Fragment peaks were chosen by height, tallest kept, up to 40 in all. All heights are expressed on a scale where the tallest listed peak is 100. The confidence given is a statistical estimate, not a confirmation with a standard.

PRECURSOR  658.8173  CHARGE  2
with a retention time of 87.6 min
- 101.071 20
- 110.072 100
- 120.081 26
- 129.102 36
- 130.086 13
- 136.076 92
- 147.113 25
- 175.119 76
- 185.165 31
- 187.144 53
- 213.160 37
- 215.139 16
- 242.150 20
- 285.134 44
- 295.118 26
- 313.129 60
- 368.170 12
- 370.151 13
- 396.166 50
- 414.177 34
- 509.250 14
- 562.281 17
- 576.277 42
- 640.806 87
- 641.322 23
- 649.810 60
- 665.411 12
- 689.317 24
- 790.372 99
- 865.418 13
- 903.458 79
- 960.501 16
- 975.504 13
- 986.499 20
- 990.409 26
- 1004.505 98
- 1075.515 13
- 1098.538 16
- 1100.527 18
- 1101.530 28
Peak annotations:
ion	m/z
Imm-H	110.072
Imm-F	120.081
Imm-Y	136.076
y1	175.119
int. TI-CO	187.144
int. TI	215.139
a2	285.134
b2-H2O	295.118
b2	313.129
b3-H2O	396.166
b3	414.177
b4-H2O	509.250
y9-H2O++	562.281
precursor-H2O++	649.810
y6	790.372
y7	903.458
y8-H2O	986.499
y8	1004.505
First choice: [+27.9949]-FHTITTSYYR
Est. probability: 85%
PTMs: formylation on the N-terminus
Calculated monoisotopic mass: 1315.6197 Da
Mass error: +0.3 ppm
Matched intensity: 64%
Bonds covered: 4 of 9
Source protein: Ras-related protein Rab-10 (Rab10, P61027)
Residues: 71-80
Species: Mus musculus
Precursor neutral mass: 1315.620 Da
Order not fixed by the main ion series: F1-H2, T5-Y9

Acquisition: Sample: Mus musculus. Sample details: genotype: wild type; material: spleen; extract: integral membrane fraction (carbonate-extracted); time: adult. Protease: trypsin.